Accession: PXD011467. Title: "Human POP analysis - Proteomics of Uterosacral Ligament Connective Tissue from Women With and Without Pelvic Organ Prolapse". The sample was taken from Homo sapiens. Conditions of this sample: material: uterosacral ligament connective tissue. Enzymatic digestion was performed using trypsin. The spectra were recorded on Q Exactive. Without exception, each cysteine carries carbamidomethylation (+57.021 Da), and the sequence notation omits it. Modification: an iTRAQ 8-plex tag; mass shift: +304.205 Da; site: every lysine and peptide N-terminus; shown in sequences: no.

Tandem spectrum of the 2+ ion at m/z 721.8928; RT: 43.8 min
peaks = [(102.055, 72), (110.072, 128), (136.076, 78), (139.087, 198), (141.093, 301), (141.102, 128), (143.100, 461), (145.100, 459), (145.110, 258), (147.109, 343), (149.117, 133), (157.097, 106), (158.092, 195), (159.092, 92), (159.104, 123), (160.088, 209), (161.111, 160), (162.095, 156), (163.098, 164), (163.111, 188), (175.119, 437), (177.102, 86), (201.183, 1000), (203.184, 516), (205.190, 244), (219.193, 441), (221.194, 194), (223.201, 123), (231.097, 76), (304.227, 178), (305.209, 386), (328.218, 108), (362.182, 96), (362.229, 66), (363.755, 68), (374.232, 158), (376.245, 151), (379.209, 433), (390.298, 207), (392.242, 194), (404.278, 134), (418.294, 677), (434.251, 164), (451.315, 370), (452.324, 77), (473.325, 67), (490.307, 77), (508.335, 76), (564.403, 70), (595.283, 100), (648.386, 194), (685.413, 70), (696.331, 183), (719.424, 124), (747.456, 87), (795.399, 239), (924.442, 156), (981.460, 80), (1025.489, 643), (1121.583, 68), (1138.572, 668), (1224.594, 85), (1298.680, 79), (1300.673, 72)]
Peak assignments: 175.12 -> y1+ +R; 379.21 -> y3+ +GF; 595.28 -> y5+ +SE; 696.33 -> y6+ +T; 795.40 -> y7+ +V; 924.44 -> y8+ +E; 1025.49 -> y9+ +T; 418.29 -> b1+ +I; 648.39 -> b3+ +TE; 747.46 -> b4+ +V; 158.09 -> y1-NH3+; 362.18 -> y3-NH3+; 390.30 -> a1+; 102.06 -> imm(E)
Matches:
1. ITEVTSEGFR, confident, 99%
Monoisotopic mass: 1441.7720 Da | Error: -0.6 ppm | Intensity explained: 27% | Bonds covered: 7 of 9 | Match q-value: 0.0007 | Source protein: Collagen alpha-1(XII) chain (COL12A1, Q99715) | Order not fixed by the main ion series: S6-E7, G8-F9